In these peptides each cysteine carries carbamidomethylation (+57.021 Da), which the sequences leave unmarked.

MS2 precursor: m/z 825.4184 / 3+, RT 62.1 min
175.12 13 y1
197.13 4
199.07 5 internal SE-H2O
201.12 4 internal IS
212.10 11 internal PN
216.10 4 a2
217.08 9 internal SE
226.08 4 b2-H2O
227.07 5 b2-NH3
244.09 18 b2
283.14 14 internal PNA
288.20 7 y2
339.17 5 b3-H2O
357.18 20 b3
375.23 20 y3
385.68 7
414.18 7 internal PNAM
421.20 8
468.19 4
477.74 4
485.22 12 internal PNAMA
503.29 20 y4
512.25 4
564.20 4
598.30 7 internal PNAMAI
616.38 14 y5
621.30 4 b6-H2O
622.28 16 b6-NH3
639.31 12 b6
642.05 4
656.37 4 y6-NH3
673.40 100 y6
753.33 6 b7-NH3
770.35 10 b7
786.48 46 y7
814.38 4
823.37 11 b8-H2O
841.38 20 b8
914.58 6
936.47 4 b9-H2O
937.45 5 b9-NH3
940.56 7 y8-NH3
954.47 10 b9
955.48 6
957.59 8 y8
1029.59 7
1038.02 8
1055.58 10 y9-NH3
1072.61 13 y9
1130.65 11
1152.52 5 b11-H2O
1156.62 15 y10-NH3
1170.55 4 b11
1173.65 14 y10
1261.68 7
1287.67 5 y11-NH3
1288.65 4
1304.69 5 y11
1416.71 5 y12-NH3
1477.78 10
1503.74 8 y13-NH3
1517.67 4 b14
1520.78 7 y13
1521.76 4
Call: QDLPNAMAISEMTDK[+43.0058]LGLQSLR
Confidence: good, 90%
PTMs: carbamylation on K15
Theoretical neutral mass: 2473.2305 Da
Precursor mass error: +1.2 ppm
Share of listed intensity explained: 84%
Backbone bonds with an ion: 17 of 21
Source protein: ADP ribosylation factor 4 (ARF4, A0A8P0P0T6)
Residues: 274-295
Residues the ladder does not order: Q1-D2, P4-A6, S10-E11

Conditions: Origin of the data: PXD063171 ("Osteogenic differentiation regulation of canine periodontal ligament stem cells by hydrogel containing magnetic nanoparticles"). The sample was sourced from Canis lupus lupus. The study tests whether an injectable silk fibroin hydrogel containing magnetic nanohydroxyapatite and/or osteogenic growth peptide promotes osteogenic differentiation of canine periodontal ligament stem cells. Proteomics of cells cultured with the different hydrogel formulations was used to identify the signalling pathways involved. Protease: trypsin. The mass spectrometer was Q Exactive.